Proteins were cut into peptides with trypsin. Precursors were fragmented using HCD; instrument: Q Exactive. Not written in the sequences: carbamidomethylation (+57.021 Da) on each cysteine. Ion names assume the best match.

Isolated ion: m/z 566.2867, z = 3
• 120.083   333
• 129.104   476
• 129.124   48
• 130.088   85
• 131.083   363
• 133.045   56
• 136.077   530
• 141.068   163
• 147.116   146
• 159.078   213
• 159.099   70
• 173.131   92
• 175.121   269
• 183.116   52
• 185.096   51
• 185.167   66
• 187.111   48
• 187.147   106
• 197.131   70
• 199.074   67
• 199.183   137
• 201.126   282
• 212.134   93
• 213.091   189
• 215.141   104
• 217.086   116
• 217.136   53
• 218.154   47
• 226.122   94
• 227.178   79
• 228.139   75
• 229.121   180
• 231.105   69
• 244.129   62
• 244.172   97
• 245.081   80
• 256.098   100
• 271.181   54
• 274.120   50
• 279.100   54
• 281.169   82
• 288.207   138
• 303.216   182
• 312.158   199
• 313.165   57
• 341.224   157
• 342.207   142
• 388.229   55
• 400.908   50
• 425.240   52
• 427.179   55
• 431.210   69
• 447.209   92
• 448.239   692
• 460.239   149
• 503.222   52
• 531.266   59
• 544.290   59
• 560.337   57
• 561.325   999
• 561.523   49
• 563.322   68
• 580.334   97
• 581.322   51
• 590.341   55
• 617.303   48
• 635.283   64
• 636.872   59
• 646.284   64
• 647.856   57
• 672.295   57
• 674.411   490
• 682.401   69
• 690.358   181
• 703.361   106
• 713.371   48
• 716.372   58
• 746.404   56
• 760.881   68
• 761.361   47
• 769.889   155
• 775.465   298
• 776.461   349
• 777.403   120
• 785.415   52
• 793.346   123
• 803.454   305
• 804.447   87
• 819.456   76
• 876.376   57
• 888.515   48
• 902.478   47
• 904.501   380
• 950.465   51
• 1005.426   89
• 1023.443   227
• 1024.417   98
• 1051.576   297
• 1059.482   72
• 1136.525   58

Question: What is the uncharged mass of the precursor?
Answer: 1695.838 Da; that is (m/z − 1.00728) times 3.

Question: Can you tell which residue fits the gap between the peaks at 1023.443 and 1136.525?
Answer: With a residue mass of 113.084, leucine or isoleucine (L/I) matches the gap of 113.082.

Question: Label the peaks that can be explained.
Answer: 175.12 (y1 +R), 288.21 (y2 +L), 448.24 (y3 +C), 561.33 (y4 +L), 281.17 (y4++), 674.41 (y5 +I), 803.45 (y6 +E), 904.50 (y7 +T), 1051.58 (y8 +F), 590.34 (y9++ +K), 647.86 (y10++ +D), 769.89 (y12++ +DE), 159.08 (b2 +GT), 793.35 (b7), 1023.44 (b9 +TE), 1136.53 (b10 +I), 271.18 (y2-NH3), 431.21 (y3-NH3), 760.88 (y12-H2O++), 141.07 (b2-H2O), 256.10 (b3-H2O), 876.38 (b8-H2O), 1005.43 (b9-H2O), 503.22 (b9-H2O++), 131.08 (a2), 199.07 (int(TD-H2O)), 199.18 (int(IL-CO)), 217.09 (int(TD)), 227.18 (int(IL)), 245.08 (int(DE)), 120.08 (immonium F), 133.05 (immonium C(cam))

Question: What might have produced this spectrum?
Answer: GTDEDKFTEILCLR, 0.99

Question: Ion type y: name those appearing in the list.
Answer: y1, y2, y3, y4, y5, y6, y7, y8, y9, y10 and y12.

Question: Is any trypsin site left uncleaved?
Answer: The sequence shows 1: after K6.